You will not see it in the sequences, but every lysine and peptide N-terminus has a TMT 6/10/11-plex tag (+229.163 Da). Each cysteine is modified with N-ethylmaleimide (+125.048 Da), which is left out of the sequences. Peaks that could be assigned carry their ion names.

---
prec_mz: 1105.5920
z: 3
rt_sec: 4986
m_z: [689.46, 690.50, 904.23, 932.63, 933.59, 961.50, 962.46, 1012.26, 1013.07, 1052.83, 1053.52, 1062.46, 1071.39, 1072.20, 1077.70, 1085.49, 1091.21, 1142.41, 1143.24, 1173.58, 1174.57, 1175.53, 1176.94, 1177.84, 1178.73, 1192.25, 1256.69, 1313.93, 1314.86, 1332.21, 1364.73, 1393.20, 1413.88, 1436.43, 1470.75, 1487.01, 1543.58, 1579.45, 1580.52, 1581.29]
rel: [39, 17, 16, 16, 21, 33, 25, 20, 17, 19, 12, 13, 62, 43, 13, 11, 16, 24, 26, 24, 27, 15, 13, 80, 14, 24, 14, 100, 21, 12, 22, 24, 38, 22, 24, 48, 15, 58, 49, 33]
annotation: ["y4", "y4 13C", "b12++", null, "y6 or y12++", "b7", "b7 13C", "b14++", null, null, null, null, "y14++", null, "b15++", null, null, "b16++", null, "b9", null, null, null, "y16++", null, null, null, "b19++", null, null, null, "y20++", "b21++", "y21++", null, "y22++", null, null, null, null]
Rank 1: ITSGPFEPDLYKSEMEVQ[Deamidated]DAELK
Estimated confidence: 0.25
Close rivals: ITSGPFEPDLYKSEMEVQDAELK at M+1 [0.15]; another sequence or form [0.60]
Precursor neutral mass: 3313.754 Da

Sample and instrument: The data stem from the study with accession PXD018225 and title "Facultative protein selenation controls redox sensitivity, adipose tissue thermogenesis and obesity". The specimen is from Mus musculus. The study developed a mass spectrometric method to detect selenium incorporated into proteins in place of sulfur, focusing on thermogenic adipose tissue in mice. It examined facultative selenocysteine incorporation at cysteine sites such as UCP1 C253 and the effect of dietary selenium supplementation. Enzyme used for proteolysis: trypsin. Mass spectrometer LTQ Orbitrap Velos, fragmentation CID. Low-resolution MS/MS; allow 0.5 m/z on fragment masses.